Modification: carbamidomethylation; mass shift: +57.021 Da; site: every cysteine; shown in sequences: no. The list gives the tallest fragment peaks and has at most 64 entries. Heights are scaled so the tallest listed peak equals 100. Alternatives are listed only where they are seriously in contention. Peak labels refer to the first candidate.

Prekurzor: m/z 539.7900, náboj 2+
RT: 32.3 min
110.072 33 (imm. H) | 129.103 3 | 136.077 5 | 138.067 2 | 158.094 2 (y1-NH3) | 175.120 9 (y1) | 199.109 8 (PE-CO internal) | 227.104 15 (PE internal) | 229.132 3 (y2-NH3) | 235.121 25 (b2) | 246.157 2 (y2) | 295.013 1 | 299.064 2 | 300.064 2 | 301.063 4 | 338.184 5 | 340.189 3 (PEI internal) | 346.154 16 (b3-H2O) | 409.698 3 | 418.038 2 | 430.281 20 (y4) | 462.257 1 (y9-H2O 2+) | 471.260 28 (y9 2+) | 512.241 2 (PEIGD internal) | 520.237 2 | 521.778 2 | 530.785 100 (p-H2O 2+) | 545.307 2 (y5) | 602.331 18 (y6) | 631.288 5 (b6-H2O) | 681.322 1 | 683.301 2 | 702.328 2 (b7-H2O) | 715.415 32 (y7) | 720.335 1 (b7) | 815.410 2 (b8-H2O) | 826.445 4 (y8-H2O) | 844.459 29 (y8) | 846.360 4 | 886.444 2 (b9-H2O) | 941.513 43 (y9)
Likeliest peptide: HPEIGDAIAR
Match probability: 0.99
Modified residues: none | Chemical formula: C46H75N15O15 | Theoretical neutral mass: 1077.5567 Da | Mass error: +8.1 ppm | Share of listed intensity explained: 91% | Organism: Homo sapiens | Order not fixed by the main ion series: none

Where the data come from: Sample from Homo sapiens. Fragmentation mode: HCD.